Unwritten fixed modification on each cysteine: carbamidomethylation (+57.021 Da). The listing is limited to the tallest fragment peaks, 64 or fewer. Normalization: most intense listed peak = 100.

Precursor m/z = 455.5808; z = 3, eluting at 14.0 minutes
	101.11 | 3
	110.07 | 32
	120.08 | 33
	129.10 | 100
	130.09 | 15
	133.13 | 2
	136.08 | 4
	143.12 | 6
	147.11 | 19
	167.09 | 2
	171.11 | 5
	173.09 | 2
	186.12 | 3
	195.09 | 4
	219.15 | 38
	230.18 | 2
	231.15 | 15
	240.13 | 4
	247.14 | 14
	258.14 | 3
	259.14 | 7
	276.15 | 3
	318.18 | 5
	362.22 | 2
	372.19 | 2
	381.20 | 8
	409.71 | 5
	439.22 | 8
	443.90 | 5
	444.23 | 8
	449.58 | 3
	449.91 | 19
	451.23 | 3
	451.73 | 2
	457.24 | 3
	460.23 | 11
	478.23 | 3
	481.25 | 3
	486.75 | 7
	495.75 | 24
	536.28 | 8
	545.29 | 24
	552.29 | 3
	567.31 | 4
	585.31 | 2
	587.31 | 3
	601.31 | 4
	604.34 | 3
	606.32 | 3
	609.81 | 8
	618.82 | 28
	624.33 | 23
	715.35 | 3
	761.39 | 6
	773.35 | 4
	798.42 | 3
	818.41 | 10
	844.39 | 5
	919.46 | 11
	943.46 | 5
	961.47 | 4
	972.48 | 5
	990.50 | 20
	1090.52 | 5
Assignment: KFVATGHGKYEK
Match confidence: 99%
Modified residues: none; Precursor mass error: -3.1 ppm; Matched intensity: 81%; Protein match: Lymphocyte-specific protein 1 (LSP1, P33241); Location: 319-330; Species: Homo sapiens; Residues whose order the peaks leave open: F2-V3
What each peak is: 147.11: y1+ | 276.15: y2+ | 439.22: y3+ | 567.31: y4+ | 624.33: y5+ | 761.39: y6+ | 381.20: y6++ | 818.41: y7+ | 409.71: y7++ | 919.46: y8+ | 460.23: y8++ | 990.50: y9+ | 495.75: y9++ | 618.82: y11++ | 604.34: b6+ | 798.42: b8+ | 609.81: b11++ | 129.10: y1-H2O+ | 130.09: y1-NH3+ | 258.14: y2-H2O+ | 606.32: y5-H2O+ | 372.19: y6-H2O++ | 451.23: y8-H2O++ | 486.75: y9-H2O++ | 259.14: b2-NH3+ | 587.31: b6-NH3+ | 101.11: a1+ | 449.58: precursor-H2O+++ | 449.91: precursor-NH3+++ | 143.12: internal-VA-CO | 167.09: internal-GH-CO | 171.11: internal-VA | 173.09: internal-AT | 186.12: internal-GK | 195.09: internal-GH | 219.15: internal-FV-CO | 247.14: internal-FV | 318.18: internal-FVA | 478.23: internal-GKYE | 110.07: imm. H | 120.08: imm. F | 136.08: imm. Y

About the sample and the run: The sample was sourced from Homo sapiens. Conditions of this sample: extract: whole proteome; method: triplex SILAC (light/medium/heavy), basic reversed-phase fractionation, Q Exactive; silac mix: light lenalidomide 1 uM, medium lenalidomide 10 uM, heavy DMSO; fraction: 19. Frag. method: HCD.